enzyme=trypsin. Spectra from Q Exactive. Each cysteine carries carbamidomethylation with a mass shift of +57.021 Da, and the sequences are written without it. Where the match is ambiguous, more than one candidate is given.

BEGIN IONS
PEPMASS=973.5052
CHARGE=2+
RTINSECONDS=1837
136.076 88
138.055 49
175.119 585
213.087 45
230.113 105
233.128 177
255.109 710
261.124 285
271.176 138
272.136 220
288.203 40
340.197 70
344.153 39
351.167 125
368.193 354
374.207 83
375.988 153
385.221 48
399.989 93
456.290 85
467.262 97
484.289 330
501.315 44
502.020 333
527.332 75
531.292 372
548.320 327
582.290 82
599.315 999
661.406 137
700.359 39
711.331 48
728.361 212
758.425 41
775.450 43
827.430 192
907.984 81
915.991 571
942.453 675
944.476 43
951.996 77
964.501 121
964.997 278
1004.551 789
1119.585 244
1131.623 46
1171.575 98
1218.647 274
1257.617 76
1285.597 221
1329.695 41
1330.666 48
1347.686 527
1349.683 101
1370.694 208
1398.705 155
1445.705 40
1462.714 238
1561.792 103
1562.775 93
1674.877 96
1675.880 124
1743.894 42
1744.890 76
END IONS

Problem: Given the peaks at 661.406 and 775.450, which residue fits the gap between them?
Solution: Measured gap 114.044 versus residue mass 114.043: a match to asparagine (N).

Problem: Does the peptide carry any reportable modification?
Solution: None.

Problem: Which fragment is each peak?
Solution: 175.119: y1; 288.203: y2; 548.320: y4; 661.406: y5; 775.450: y6; 1004.551: y8; 1119.585: y9; 1218.647: y10; 1347.686: y11; 1462.714: y12; 1561.792: y13; 1674.877: y14; 915.991: y15(2+); 272.136: b2; 385.221: b3; 484.289: b4; 599.315: b5; 728.361: b6; 827.430: b7; 942.453: b8; 1171.575: b10; 1285.597: b11; 1398.705: b12; 271.176: y2-NH3; 531.292: y4-NH3; 758.425: y6-NH3; 1329.695: y11-H2O; 1330.666: y11-NH3; 1445.705: y12-NH3; 255.109: b2-NH3; 368.193: b3-NH3; 467.262: b4-NH3; 582.290: b5-NH3; 711.331: b6-NH3; 456.290: a4; 1257.617: a11; 1370.694: a12; 964.501: parent-H2O(2+); 964.997: parent-NH3(2+); 230.113: int(TQ); 233.128: int(PY-CO); 261.124: int(PY); 374.207: int(LPY); 136.076: Imm-Y; 1675.880: y14 isotope

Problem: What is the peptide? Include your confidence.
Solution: DRLVDEVDTQNLPYIR
Est. probability: 99%

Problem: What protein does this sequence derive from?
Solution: 2-hydroxyisoflavanone synthase (IFS2, Q9SWR5), residues 341 to 356 (shared; other genes: 7).